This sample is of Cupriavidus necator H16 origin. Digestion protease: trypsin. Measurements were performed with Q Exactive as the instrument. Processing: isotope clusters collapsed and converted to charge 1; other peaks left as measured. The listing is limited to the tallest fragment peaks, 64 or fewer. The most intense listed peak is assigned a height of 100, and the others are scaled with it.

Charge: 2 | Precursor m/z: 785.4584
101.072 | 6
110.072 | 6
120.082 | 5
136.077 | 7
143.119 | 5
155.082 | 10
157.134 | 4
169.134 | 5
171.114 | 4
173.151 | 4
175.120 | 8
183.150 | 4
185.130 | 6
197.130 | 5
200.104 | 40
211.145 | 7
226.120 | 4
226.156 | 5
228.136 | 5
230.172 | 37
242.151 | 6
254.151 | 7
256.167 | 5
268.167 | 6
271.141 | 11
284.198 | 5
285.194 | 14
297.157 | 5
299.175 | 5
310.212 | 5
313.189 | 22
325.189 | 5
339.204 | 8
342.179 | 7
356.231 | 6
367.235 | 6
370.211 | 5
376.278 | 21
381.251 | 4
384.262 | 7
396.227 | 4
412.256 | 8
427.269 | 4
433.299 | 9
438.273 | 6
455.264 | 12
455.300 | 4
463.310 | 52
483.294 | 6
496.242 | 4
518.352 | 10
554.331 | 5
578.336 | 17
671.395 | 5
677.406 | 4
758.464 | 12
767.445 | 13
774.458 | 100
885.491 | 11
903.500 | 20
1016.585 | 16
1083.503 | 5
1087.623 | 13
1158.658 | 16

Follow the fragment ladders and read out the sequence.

Precursor at m/z 785.4584 and 2+, hence neutral mass 1568.902 Da.

y series (read from the C-terminus; start 19.018, water plus a proton):
y1 376.278: +357.260 = K(+229.16)
y2 463.310: +87.032 = S
y3 578.336: +115.026 = D
y4 677.406: +99.070 = V
y5 774.458: +97.052 = P
y6 903.500: +129.042 = E
y7 1016.585: +113.085 = L/I
y8 1087.623: +71.038 = A
y9 1158.658: +71.035 = A
Beyond the last y ion, up to the whole peptide (MH+): 411.25 = a gap, not read here

Starting from a proton (1.007), the b series reads from the N-terminus:
b ion 200.104: +199.097 = maybe A + Q; order not shown
b ion 313.189: +113.085 = L/I
b ion 412.256: +99.067 = V
b ion 483.294: +71.038 = A
b ion 554.331: +71.037 = A

So far the sequence reads (199.097 Da)LVAALEPVDSK[TMT6plex], with masses in place of the unread parts. I and L are not distinguished.

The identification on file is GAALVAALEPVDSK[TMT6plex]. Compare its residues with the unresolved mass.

199.097 = GAA (calculated 199.096)
Its calculated mass is 1568.898 Da, and the precursor gives 1568.902.

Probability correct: 0.99
Annotated peaks:
774.458  y5
463.310  y2
200.104  b3
230.172  whole tag
313.189  b4
376.278  y1
903.500  y6
578.336  y3
1016.585  y7
1158.658  y9
285.194  a4
1087.623  y8
885.491  y6-H2O
412.256  b5
384.262  a5
242.151  int(VAA)
185.130  int(AL)
101.072  a2
483.294  b6
197.130  int(PV)
554.331  b7
256.167  int(AAL)
169.134  int(PV-CO)
284.198  int(ALV)
143.119  int(VA-CO)
157.134  int(AL-CO)
171.114  int(VA)
677.406  y4
455.300  a6